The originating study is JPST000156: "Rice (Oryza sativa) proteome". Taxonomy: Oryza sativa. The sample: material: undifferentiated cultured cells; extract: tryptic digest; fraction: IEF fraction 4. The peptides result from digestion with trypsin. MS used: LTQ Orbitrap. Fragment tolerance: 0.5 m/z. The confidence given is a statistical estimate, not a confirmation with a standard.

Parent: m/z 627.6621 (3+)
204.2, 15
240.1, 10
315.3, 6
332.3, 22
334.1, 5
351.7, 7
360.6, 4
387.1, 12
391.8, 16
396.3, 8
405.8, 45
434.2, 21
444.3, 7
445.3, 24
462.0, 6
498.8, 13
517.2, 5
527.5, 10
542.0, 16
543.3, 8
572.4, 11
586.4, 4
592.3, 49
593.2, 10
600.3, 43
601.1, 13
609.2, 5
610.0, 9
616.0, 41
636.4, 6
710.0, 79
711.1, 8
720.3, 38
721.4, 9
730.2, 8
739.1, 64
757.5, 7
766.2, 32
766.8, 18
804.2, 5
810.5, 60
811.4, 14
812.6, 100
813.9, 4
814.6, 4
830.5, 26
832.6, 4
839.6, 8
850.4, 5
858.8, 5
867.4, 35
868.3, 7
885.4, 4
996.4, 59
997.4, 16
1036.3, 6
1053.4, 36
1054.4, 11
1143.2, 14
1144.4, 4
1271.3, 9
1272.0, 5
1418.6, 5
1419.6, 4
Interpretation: EQFGRPIGEFQFIQGK (very strong)
Formula: C87H129N23O24
Error: +3.4 ppm
Intensity explained: 74%
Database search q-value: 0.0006
Protein match: Isovaleryl-CoA dehydrogenase, mitochondrial (Os05g0125500, Q75IM9)
Order not shown by the fragments: E1-Q2, R5-I7, G15-K16
Fragment ions: 204.2 y2, 240.1 b2-H2O, 315.3 y3-NH3, 332.3 y3, 360.6 y6^2, 387.1 b3-H2O, 445.3 y4, 462.0 b4, 498.8 y8^2 or b9-H2O^2, 527.5 y9^2, 542.0 y14^3, 572.4 b10-H2O^2, 592.3 y5, 593.2 y5 M+1, 600.3 b5-H2O, 601.1 b5-H2O M+1, 636.4 b11-H2O^2, 710.0 b12-H2O^2 or y12^2, 720.3 y6, 721.4 y6 M+1, 739.1 y13^2, 766.8 b13-NH3^2 or b13-H2O^2, 810.5 b7-H2O, 811.4 b7-H2O M+1, 812.6 y14^2, 830.5 b14-H2O^2, 839.6 b14^2, 850.4 y7-NH3, 867.4 y7, 868.3 y7 M+1, 885.4 b8, 996.4 y8, 997.4 y8 M+1, 1053.4 y9, 1054.4 y9 M+1, 1418.6 b12-H2O